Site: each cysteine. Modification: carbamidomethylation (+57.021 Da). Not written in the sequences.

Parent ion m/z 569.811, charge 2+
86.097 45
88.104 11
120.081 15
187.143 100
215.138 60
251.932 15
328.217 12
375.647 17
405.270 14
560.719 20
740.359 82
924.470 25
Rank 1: TLLAPFDFSK
Probability: 0.90
Formula: C55H83N11O15
Explained intensity: 82%
Backbone bonds with an ion: 3 of 9
Protein match: Poly [ADP-ribose] polymerase (GSPATT00010249001, A0CT98)
Position in protein: 1784-1793
Precursor neutral mass: 1137.607 Da
Fragment matches:
| m/z | ion |
|---|---|
| 740.359 | y6 |
| 924.470 | y8 |
| 215.138 | b2 |
| 328.217 | b3 |
| 187.143 | a2 |
| 86.097 | imm. L/I |
| 120.081 | imm. F |

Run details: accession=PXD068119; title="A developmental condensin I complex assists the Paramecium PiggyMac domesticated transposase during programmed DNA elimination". Sample origin: Paramecium tetraurelia. Enzymatic digestion was performed using trypsin. Recorded on timsTOF Pro 2.